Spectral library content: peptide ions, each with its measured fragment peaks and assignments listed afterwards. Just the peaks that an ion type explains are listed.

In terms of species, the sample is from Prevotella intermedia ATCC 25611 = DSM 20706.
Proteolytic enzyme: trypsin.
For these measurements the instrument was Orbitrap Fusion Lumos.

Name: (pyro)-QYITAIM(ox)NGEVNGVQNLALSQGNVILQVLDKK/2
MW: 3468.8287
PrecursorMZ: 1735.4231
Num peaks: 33
129.102 155 y1-H2O
275.208 419 y2
332.165 115 internal-AIM(ox)
375.171 113 internal-IM(ox)N
388.187 111 b3
390.235 290 y3
448.151 227 internal-M(ox)NGE
471.225 684 b4-H2O
489.235 272 b4
503.320 372 y4
542.262 999 b5-H2O
560.273 704 b5
602.388 275 y5
673.357 644 b6
713.426 123 y6-NH3
730.446 323 y6
820.392 258 b7
843.531 669 y7
956.616 540 y8
991.460 245 b9
1055.683 190 y9
1226.746 561 y11
1337.785 132 y12-NH3
1354.803 265 y12
1441.834 707 y13
1554.918 371 y14
1625.958 541 y15
1703.415 262 precursor-CH4SO^2+
1726.907 200 precursor-NH3^2+
1739.047 196 y16
1853.088 280 y17
1964.124 151 y18-NH3
1981.147 153 y18
Match probability: 99%

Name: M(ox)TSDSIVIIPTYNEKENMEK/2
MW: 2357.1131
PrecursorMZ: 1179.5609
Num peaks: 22
249.091 171 b2
300.192 105 internal-SIV
433.139 97 b4-H2O
451.151 173 b4
520.173 144 b5-H2O
538.186 91 b5
605.259 125 internal-PTYNE
633.257 198 b6-H2O
650.283 76 y5
686.335 99 b7-CH4SO
732.323 111 b7-H2O
778.376 92 y6
845.402 91 b8-H2O
863.406 163 b8
907.433 65 y7
1364.624 76 y11-H2O
1365.604 81 y11-NH3
1382.624 999 y11
1495.710 178 y12
1496.711 268 y12 isotope
1608.787 173 y13
1707.865 123 y14
Match probability: 99%